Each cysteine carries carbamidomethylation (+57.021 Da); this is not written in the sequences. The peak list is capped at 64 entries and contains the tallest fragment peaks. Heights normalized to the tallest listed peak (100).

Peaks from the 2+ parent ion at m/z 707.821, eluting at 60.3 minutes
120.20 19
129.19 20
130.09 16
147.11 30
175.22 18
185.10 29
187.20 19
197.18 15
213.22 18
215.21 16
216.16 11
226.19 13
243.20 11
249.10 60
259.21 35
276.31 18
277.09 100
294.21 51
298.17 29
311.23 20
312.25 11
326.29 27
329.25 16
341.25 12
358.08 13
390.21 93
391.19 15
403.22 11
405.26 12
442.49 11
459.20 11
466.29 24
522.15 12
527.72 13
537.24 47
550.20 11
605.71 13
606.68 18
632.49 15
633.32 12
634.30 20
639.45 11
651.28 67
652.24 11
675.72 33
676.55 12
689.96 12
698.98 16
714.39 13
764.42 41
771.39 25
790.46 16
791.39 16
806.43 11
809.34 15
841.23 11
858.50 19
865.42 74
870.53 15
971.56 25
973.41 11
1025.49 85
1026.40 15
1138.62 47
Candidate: M[Oxidation]ELCTINAGDFK, 0.99
Molecular formula: C59H95N15O21S2
Calculated mass: 1413.6268 Da
Share of listed intensity explained: 55%
Backbone bonds with an ion: 9 of 11
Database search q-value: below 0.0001
Observed mass: 1413.627 Da
Order not shown by the fragments: M1-E2, G9-D10
Ion assignments: 120.20 (immonium F); 129.19 (y(1)-18); 147.11 (y(1)); 249.10 (a(2)); 277.09 (b(2)); 294.21 (y(2)); 326.29 (y(6)^2); 390.21 (b(3)); 466.29 (y(4)); 522.15 (a(4)); 537.24 (y(5)); 550.20 (b(4)); 634.30 (y(6)-17 or y(11)^2); 651.28 (b(5) or y(6)); 698.98 (parent-18^2); 764.42 (y(7)); 865.42 (y(8)); 1025.49 (y(9)); 1026.40 (y(9) iso1); 1138.62 (y(10))

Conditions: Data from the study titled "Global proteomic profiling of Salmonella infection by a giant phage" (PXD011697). Experimental condition: organism: Salmonella enterica serovar Typhimurium; material: cells; medium: M9CA medium with glucose. Digestion protease: trypsin. What were the spectra measured on? Orbitrap Fusion Lumos. MS2 resolution: low (0.5 m/z tolerance).